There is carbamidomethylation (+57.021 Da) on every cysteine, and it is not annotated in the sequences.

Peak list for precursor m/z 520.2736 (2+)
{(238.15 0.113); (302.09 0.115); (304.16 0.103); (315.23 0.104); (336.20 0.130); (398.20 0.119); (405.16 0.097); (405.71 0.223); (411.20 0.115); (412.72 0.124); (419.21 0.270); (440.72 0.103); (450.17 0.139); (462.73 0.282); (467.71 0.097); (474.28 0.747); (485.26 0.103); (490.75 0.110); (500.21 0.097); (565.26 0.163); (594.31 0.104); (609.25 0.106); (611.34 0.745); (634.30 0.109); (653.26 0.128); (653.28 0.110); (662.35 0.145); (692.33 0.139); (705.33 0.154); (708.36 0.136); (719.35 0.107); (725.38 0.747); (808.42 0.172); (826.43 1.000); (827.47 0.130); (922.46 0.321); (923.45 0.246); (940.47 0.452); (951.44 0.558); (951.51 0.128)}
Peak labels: 474.28 -> y3, 611.34 -> y4, 725.38 -> y5, 826.43 -> y6, 940.47 -> y7, 594.31 -> y4-NH3, 708.36 -> y5-NH3, 808.42 -> y6-H2O, 922.46 -> y7-H2O, 923.45 -> y7-NH3, 411.20 -> b4-H2O
Match: VNTNHWIR
Probability: 0.99
Precursor mass error: -3.1 ppm
Cleavages seen: 5 of 7
Order not shown by the fragments: W6-R8

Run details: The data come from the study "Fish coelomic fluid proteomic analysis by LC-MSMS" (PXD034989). Proteolysis was carried out with trypsin. For these measurements the instrument was timsTOF Pro.